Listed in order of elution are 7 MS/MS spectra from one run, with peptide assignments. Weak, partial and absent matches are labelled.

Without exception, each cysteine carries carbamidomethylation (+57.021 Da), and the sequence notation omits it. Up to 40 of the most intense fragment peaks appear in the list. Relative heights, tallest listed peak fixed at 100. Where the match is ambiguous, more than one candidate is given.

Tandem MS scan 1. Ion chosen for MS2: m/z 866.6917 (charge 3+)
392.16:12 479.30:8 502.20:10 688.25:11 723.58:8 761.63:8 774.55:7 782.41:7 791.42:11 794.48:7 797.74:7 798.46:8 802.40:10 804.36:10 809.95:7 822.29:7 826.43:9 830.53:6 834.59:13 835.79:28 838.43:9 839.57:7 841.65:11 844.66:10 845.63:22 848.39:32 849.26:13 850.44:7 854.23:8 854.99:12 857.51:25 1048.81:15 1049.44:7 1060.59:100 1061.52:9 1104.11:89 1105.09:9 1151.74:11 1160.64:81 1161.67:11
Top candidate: M(+15.99)MLSPDQAADSDHPSSAHSDPESLG (confidence 0.50) or MM(+15.99)LSPDQAADSDHPSSAHSDPESLG (confidence 0.40)
The doubt is over which residue is modified.
Neutral mass: 2597.053 Da
Peak labels (top candidate): {"502.20": "y5", "761.63": "y15²⁺", "854.99": "y17²⁺", "1060.59": "y21²⁺", "1104.11": "y22²⁺", "1160.64": "y23²⁺", "392.16": "b3", "1048.81": "b20²⁺", "804.36": "b23³⁺", "1151.74": "y23-H2O²⁺", "802.40": "b7-NH3", "791.42": "b15-H2O²⁺ or a7", "841.65": "y8 or b24³⁺"}

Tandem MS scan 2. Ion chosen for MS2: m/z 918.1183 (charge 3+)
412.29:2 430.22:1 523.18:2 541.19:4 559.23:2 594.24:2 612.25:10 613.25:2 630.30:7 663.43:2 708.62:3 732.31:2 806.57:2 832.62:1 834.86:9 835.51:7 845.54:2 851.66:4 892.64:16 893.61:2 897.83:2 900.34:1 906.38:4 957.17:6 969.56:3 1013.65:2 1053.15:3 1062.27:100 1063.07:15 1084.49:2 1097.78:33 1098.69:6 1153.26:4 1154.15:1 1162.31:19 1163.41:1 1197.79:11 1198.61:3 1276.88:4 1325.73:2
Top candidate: AEGTAEAPLEN(+0.98)GGGGDSGAGALERGVAPIK (confidence 0.90)
Neutral mass: 2751.333 Da
Peak labels: {"834.86": "y19²⁺", "892.64": "y20²⁺", "957.17": "y21²⁺", "1062.27": "y23²⁺", "708.62": "y23³⁺", "1097.78": "y24²⁺", "732.31": "y24³⁺", "1162.31": "y25²⁺", "1197.79": "y26²⁺", "1276.88": "y28²⁺", "430.22": "b5", "559.23": "b6", "630.30": "b7", "969.56": "b10", "1084.49": "b11", "1053.15": "y23-H2O²⁺", "1153.26": "y25-H2O²⁺", "541.19": "b6-H2O", "612.25": "b7-H2O", "613.25": "b7-H2O M+1"}

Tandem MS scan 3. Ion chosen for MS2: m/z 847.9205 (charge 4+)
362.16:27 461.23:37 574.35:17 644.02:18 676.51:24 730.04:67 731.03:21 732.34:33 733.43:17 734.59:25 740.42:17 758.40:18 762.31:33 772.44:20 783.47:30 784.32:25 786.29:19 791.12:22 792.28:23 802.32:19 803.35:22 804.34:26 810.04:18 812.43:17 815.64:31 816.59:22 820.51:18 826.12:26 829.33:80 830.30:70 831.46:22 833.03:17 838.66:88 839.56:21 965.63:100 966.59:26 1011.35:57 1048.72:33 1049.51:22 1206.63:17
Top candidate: M(+15.99)HVPAPKLALPGHAESYNPPPEYLLSEEER picked at isotope +1 (confidence 0.55) or M(+15.99)HVPAPKLALPGHAESYN(+0.98)PPPEYLLSEEER (confidence 0.25)
Deamidation and a 13C precursor both add about 1 Da.
Neutral mass: 3387.653 Da (M+1 peak)
Peak labels (top candidate): {"762.31": "y6", "730.04": "y12²⁺", "810.04": "y21³⁺", "783.47": "b15²⁺", "965.63": "b18²⁺", "676.51": "b19³⁺", "838.66": "b23³⁺"}

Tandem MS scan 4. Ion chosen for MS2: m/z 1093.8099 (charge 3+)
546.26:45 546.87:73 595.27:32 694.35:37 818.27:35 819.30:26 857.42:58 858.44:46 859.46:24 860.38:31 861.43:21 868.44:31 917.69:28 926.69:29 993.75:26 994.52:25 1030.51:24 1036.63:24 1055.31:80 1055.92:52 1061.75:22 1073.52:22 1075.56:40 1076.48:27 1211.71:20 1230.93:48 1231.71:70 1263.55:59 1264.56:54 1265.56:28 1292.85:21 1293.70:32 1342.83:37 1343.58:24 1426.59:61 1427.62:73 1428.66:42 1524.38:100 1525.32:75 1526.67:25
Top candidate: N(+0.98)GQYGCHPYAGTATCLVYGDPHYVTFDGR picked at isotope +2 (confidence 0.85)
Neutral mass: 3278.408 Da (M+2 peak)
Peak labels: {"595.27": "y5", "694.35": "y6", "857.42": "y7", "1263.55": "y11", "1426.59": "y12", "1230.93": "y22²⁺", "818.27": "b7", "926.69": "b17²⁺", "1292.85": "b23²⁺", "1073.52": "y9-H2O", "917.69": "b17-H2O²⁺ or b17-NH3²⁺", "1036.63": "y18²⁺ or b19²⁺", "1264.56": "y11 M+1"}

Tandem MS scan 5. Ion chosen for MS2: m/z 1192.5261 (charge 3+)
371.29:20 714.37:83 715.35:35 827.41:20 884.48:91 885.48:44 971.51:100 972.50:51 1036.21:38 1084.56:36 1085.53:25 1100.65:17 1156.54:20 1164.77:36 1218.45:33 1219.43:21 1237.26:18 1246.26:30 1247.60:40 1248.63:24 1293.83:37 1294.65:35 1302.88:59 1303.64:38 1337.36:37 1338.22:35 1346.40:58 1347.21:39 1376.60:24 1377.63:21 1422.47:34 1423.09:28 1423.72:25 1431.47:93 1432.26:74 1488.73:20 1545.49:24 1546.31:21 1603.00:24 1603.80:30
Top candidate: DTCYFAHCYPYTYTN(+0.98)LQEYLSGINNDPVR (confidence 0.45) or DTCYFAHCYPYTYTNLQ(+0.98)EYLSGINNDPVR (confidence 0.25)
The doubt is over which residue is modified.
Neutral mass: 3574.556 Da
Peak labels (top candidate): {"371.29": "y3", "714.37": "y6", "827.41": "y7", "884.48": "y8", "971.51": "y9", "1084.56": "y10", "1247.60": "y11", "1376.60": "y12", "1218.45": "b9", "1036.21": "b16²⁺", "1100.65": "b17²⁺", "1164.77": "b18²⁺", "1246.26": "b19²⁺", "1302.88": "b20²⁺", "1346.40": "b21²⁺", "1431.47": "b23²⁺", "1488.73": "b24²⁺", "1545.49": "b25²⁺", "1603.00": "b26²⁺", "1423.09": "b23-NH3²⁺ or b23-H2O²⁺", "715.35": "y6 M+1", "885.48": "y8 M+1", "972.50": "y9 M+1", "1085.53": "y10 M+1", "1219.43": "b9 M+1", "1248.63": "y11 M+1", "1377.63": "y12 M+1"}

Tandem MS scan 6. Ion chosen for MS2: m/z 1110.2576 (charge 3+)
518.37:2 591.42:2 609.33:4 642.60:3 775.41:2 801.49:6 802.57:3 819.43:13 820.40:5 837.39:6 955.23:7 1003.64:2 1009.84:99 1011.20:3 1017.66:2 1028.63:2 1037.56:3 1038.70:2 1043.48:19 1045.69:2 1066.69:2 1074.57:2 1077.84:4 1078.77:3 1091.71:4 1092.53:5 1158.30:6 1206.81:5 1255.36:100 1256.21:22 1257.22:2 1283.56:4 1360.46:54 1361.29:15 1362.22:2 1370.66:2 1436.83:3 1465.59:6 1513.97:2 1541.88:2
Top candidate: AETPPLPIPPPPPDIQPLERYWAAHQQLR picked at isotope +1 (confidence 0.85)
Neutral mass: 3327.751 Da (M+1 peak)
Peak labels: {"955.23": "y15²⁺", "1158.30": "y19²⁺", "1206.81": "y20²⁺", "1255.36": "y21²⁺", "1360.46": "y23²⁺", "1465.59": "y25²⁺", "1513.97": "y26²⁺", "1009.84": "y26³⁺", "1043.48": "y27³⁺", "609.33": "b6", "819.43": "b8", "591.42": "b6-H2O", "801.49": "b8-H2O", "1092.53": "b11-H2O", "802.57": "b8-H2O M+1", "820.40": "b8 M+1"}

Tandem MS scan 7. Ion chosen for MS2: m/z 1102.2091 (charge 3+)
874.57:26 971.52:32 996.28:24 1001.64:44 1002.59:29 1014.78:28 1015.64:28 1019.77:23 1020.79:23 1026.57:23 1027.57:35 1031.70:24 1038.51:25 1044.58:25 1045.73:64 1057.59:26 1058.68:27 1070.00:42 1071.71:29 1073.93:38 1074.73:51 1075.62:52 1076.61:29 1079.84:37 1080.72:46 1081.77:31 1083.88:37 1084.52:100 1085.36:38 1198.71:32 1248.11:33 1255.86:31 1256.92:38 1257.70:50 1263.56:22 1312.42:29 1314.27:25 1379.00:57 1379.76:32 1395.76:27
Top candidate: VYEGVGWN(+0.98)IQGVHTQGYNNISLGFAFFGTK (confidence 0.20) or VYEGVGWNIQ(+0.98)GVHTQGYNNISLGFAFFGTK (confidence 0.20) or VYEGVGWNIQGVHTQ(+0.98)GYNNISLGFAFFGTK (confidence 0.15) or VYEGVGWNIQGVHTQGYN(+0.98)NISLGFAFFGTK (confidence 0.15)
The doubt is over which residue is modified.
Neutral mass: 3303.605 Da
Peak labels (top candidate): {"874.57": "y8", "1074.73": "y10", "1001.64": "y18²⁺", "1079.84": "y20²⁺", "1257.70": "y23²⁺", "1379.00": "y25²⁺", "1057.59": "y10-NH3"}

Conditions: Experimental condition: run type: standard; material: synthetic tryptic peptide pool. Acquired on Orbitrap Fusion ETD with CID. Fragment m/z values are accurate only to about 0.5. Source: synthetic peptides.